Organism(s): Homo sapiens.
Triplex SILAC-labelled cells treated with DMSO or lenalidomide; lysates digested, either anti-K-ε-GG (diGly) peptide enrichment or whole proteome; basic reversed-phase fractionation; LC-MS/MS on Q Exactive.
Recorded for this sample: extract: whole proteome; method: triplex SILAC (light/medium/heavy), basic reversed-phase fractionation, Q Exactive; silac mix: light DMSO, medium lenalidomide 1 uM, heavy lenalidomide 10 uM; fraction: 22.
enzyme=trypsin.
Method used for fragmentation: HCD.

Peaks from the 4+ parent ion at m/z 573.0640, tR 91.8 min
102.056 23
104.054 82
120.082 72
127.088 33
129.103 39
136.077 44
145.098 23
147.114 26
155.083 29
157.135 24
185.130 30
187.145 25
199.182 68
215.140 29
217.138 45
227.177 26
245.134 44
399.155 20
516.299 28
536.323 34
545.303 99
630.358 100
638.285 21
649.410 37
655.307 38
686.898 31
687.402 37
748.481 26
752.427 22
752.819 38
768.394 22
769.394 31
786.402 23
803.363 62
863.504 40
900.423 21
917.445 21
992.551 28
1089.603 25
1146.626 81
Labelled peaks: y1 (147.114) | y4 (536.323) | y5 (649.410) | y5+++ (217.138) | y6 (748.481) | y7 (863.504) | y8 (992.551) | y9 (1089.603) | y9++ (545.303) | y10 (1146.626) | y11++ (630.358) | y12++ (686.898) | y13++ (752.427) | b8 (786.402) | b9 (917.445) | y1-H2O (129.103) | b2-H2O (155.083) | b4-NH3 (399.155) | b7-H2O (655.307) | b8-H2O (768.394) | b9-NH3 (900.423) | a2 (145.098) | int(LI-CO) (199.182) | int(LI) (227.177) | int(LM) (245.134) | immonium E (102.056) | immonium M (104.054) | immonium F (120.082) | y12++ iso1 (687.402)
Peptide: ATNEGLSLMLIGPEDVINFKK, 0.99
Mods: none | Monoisotopic mass: 2288.2086 Da | Share of listed intensity explained: 76% | Neutral mass: 2288.227 Da